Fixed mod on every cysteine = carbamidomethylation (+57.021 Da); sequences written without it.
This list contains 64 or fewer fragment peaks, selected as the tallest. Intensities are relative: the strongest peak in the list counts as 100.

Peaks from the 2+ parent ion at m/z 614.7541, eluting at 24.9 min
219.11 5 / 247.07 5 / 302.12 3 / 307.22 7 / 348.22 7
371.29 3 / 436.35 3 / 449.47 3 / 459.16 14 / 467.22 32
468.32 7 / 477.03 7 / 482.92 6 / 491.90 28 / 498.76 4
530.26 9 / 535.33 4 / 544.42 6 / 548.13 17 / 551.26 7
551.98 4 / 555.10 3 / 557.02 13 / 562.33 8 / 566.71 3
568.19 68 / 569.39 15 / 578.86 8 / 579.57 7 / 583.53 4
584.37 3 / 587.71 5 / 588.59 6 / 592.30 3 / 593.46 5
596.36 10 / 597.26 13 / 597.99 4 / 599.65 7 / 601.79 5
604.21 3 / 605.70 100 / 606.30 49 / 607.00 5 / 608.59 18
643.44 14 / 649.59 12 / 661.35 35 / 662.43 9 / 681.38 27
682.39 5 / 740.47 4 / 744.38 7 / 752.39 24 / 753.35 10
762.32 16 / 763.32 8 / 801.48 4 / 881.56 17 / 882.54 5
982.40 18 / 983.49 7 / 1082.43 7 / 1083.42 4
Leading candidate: DMTEALTCCK 0.99
Mods: only the fixed ones
Precursor error: +0.2 ppm
Share of listed intensity explained: 68%
Bond coverage: 8 of 9
Order not fixed by the main ion series: D1-M2
Explained peaks: 307.22 = y2; 467.22 = y3; 568.19 = y4; 681.38 = y5; 752.39 = y6; 881.56 = y7; 982.40 = y8; 491.90 = y8++; 247.07 = b2; 348.22 = b3; 548.13 = b5; 661.35 = b6; 762.32 = b7; 1082.43 = b9; 551.26 = y4-NH3; 459.16 = b4-H2O; 530.26 = b5-H2O; 643.44 = b6-H2O; 744.38 = b7-H2O; 219.11 = a2; 605.70 = parent-H2O++; 468.32 = y3 13C; 569.39 = y4 13C; 662.43 = b6 13C; 682.39 = y5 13C; 753.35 = y6 13C; 763.32 = b7 13C; 882.54 = y7 13C; 983.49 = y8 13C; 1083.42 = b9 13C

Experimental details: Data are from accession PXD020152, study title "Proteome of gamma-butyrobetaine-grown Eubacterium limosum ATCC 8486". Sample from Eubacterium limosum. The sample: strain: ATCC 8486; genome: CP019962.1; material: cells; treatment: gamma-butyrobetaine as growth substrate; dose: 50 mM; medium: defined anaerobic low salt medium. Protease used: trypsin. Measurements were performed with Orbitrap Fusion as the instrument. Fragment masses are of low resolution, good to about 0.5 m/z.